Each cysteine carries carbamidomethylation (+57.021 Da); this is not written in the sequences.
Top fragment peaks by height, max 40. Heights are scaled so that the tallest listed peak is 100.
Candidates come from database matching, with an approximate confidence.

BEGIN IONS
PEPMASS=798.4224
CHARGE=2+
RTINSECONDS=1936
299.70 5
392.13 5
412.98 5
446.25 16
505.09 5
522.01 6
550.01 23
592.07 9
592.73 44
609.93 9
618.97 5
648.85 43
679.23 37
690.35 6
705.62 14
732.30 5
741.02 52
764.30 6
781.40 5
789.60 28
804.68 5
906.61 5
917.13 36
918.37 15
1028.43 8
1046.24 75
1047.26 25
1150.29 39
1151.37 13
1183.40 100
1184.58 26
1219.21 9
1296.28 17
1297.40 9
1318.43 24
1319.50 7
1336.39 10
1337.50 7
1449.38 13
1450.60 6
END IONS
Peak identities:
mz,ion
299.70,b3
412.98,b4
446.25,y4
522.01,a5
550.01,b5
592.73,y10²⁺
618.97,b11²⁺
648.85,y11²⁺
679.23,b6
690.35,y6
705.62,y12²⁺
741.02,y13²⁺
764.30,a7
917.13,y8
1046.24,y9
1047.26,y9 isotope
1150.29,b10
1151.37,b10 isotope
1183.40,y10
1184.58,y10 isotope
1219.21,b11-H2O
1296.28,y11
1297.40,y11 isotope
1318.43,b12-H2O
1336.39,b12
1337.50,b12 isotope
1449.38,b13
Proposed peptide: DAILHEINEDSVIK
Confidence in the match: very high, 99%
Runners-up: nothing close
PTMs: none
Formula: C69H114N18O25
Theoretical neutral mass: 1594.8203 Da
Precursor error: +6.3 ppm
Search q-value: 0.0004
Protein match: Ribonuclease J (rnj, A0A2T5IRA8)
Observed mass: 1594.830 Da

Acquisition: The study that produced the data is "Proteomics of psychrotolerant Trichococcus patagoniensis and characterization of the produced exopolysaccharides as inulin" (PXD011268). The sample comes from Trichococcus patagoniensis. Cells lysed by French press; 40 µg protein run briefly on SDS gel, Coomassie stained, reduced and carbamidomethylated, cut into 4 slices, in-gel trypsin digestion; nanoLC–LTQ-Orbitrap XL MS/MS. Sample conditions: strain: DSM 18806T; material: cells; treatment: growth at 30 °C; extract: French press lysate, in-gel tryptic digest; fraction: gel slice b. Proteins were subjected to digestion with trypsin. Fragmentation | CID. Fragments were measured at unit resolution, so match them within 0.5 m/z.